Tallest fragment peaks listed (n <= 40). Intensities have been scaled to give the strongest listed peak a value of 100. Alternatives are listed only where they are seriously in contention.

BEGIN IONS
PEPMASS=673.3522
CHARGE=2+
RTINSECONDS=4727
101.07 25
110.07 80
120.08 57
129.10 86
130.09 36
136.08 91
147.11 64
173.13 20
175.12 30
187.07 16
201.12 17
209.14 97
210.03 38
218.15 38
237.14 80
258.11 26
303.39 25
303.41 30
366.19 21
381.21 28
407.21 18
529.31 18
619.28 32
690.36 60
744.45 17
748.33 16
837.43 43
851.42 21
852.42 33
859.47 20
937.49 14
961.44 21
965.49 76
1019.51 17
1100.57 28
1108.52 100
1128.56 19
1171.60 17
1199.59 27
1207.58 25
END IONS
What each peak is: 136.08 (immonium Y) | 129.10 (y_1-H2O) | 965.49 (b_8) | 147.11 (y_1) | 690.36 (b_6) | 120.08 (immonium F) | 837.43 (b_7) | 218.15 (y_2) | 130.09 (y_1-NH3) | 1100.57 (a_9) | 381.21 (y_3) | 1199.59 (b_10) | 101.07 (immonium Q) | 1128.56 (b_9) | 201.12 (y_2-NH3) | 1171.60 (a_10) | 937.49 (a_8)
Suggested sequence: RVAEYAFQYAK
Posterior probability: 99%
Lower-ranked matches: n/a
Calculated monoisotopic mass: 1344.6826 Da
Error: +5.4 ppm
Matched intensity: 47%
Protein match: Probable isocitrate dehydrogenase [NAD] subunit alpha, mitochondrial (Idh3a, Q9VWH4)
Location: 194-204
Taxon: Drosophila melanogaster
Observed mass: 1344.690 Da

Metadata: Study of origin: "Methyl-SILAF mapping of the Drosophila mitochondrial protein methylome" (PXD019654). In terms of species, the sample is from Drosophila melanogaster. The peptides result from digestion with trypsin. Fragment ions were generated by HCD.